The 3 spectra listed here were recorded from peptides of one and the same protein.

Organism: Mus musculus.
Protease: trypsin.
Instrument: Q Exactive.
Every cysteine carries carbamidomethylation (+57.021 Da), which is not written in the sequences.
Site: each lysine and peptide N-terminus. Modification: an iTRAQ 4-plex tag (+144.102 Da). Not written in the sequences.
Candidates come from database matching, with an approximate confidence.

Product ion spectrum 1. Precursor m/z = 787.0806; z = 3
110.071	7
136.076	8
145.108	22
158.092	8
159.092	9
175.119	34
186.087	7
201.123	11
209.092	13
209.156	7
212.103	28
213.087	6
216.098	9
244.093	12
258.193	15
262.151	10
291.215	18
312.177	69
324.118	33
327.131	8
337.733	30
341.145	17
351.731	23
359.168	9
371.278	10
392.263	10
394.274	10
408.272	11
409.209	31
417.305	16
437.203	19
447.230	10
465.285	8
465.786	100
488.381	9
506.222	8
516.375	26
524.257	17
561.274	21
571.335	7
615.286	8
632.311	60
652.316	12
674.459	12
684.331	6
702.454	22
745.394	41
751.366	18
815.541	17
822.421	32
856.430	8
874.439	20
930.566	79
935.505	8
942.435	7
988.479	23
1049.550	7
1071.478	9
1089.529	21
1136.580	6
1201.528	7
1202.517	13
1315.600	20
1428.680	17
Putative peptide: KVWLDPNETNEIANANSR 99%
Annotated peaks:
cleaved tag	145.108
y1-NH3	158.092
immonium W	159.092
y1	175.119
int. AN	186.087
b1++	209.156
int. PN	212.103
int. DP	213.087
int. TN	216.098
int. NE	244.093
y2	262.151
int. DPN	327.131
int. PNE	341.145
b3++	351.731
y3-NH3	359.168
b4++	408.272
b1	417.305
y4	447.230
b5++	465.786
a2	488.381
b2	516.375
y5	561.274
b7++	571.335
y6-NH3	615.286
y6	632.311
a3	674.459
b3	702.454
y7	745.394
b4	815.541
y8-H2O	856.430
y8	874.439
b5	930.566
y9	988.479
b16++	1049.550
y10	1089.529

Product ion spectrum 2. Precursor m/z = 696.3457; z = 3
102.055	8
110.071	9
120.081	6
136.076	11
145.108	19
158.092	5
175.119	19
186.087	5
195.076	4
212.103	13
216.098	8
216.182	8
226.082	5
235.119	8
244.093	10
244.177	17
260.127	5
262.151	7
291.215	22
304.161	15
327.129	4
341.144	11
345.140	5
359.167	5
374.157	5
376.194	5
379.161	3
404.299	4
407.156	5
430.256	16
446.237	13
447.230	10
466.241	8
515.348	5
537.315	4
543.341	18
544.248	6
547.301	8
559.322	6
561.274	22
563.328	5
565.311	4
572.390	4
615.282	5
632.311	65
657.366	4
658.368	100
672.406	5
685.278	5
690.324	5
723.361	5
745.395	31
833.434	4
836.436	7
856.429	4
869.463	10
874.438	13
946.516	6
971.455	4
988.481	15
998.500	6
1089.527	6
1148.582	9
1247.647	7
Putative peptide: VWLDPNETNEIANANSR 99%
Annotated peaks:
immonium E	102.055
cleaved tag	145.108
y1-NH3	158.092
y1	175.119
int. AN	186.087
int. PN	212.103
int. TN	216.098
a1	216.182
int. NE-H2O	226.082
int. NE	244.093
b1	244.177
y2	262.151
int. DPN	327.129
int. PNE	341.144
int. NET	345.140
y3-NH3	359.167
y3	376.194
b2	430.256
y4	447.230
a3	515.348
b3	543.341
y5-NH3	544.248
y5	561.274
y6-NH3	615.282
y6	632.311
b4	658.368
int. PNETNE	685.278
y7	745.395
y8-H2O	856.429
b6	869.463
y8	874.438
y9-NH3	971.455
y9	988.481
b7	998.500
y10	1089.527

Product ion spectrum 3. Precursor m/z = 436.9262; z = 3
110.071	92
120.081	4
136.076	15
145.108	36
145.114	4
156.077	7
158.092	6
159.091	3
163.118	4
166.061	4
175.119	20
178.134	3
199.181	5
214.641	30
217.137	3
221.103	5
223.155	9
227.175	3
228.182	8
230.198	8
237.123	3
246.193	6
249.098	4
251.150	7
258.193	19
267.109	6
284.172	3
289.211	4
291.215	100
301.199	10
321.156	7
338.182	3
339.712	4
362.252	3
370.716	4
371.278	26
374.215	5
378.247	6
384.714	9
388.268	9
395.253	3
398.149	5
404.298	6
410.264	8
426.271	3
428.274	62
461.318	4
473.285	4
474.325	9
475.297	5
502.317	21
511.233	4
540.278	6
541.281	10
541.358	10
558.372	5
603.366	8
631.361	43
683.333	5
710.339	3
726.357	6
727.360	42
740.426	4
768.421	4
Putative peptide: ILMEHIHK 99%
Annotated peaks:
immonium H	110.071
cleaved tag	145.108
y2++	214.641
int. HI-CO	223.155
a1	230.198
int. EH-H2O	249.098
int. HI	251.150
b1	258.193
int. EH	267.109
y1	291.215
y4++	339.712
b2	371.278
b5++	384.714
int. MEH	398.149
y2-H2O	410.264
y2	428.274
a3	474.325
b3	502.317
int. LMEH	511.233
y3	541.358
a4	603.366
b4	631.361
a5	740.426
b5	768.421

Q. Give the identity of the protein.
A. Large ribosomal subunit protein eL19 (Rpl19, P84099).

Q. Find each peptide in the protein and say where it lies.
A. KVWLDPNETNEIANANSR (21-38), VWLDPNETNEIANANSR (22-38), ILMEHIHK (137-144).

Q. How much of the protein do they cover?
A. Coverage: 26 of 196 residues, 13%.